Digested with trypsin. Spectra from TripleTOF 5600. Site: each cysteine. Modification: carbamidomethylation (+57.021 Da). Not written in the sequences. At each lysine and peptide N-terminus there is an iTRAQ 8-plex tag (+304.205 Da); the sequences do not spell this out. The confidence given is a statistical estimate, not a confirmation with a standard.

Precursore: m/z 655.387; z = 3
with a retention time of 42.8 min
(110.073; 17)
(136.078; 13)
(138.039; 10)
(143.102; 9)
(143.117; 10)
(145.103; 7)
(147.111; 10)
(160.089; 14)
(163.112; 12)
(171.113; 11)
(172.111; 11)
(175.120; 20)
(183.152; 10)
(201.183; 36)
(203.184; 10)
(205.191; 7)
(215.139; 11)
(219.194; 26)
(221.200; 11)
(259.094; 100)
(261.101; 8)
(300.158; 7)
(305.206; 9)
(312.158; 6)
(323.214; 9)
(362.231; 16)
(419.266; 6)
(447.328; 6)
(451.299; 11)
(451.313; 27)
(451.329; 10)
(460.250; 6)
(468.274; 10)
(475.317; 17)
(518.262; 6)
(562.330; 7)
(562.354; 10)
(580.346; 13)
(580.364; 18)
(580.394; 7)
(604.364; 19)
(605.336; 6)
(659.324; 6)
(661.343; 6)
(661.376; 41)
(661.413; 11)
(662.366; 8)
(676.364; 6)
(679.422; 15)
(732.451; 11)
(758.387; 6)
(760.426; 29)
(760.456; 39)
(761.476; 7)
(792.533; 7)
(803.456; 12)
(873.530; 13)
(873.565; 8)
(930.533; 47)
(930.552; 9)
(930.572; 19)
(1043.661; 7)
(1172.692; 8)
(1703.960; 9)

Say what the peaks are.
y1 = 451.313, y2 = 580.364, y3 = 679.422, b1 = 362.231, b2 = 475.317, b3 = 604.364, b4 = 661.376, b5 = 760.456, b6 = 873.530, b7 = 930.552, b9 = 1172.692, y2-H2O = 562.354, y3-H2O = 661.413, a2 = 447.328, a5 = 732.451

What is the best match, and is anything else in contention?
GLEGVLGIELVEK (prob. 99%)

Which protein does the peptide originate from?
Glycosyltransferase (Ahy_B05g077196, A0A444Z4G9), residues 313 to 325.

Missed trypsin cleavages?
None present.

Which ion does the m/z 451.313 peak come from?
Peak at m/z 451.313, assigned y1: the last residue (K), charge 1+.

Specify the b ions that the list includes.
b1, b2, b3, b4, b5, b6, b7 and b9.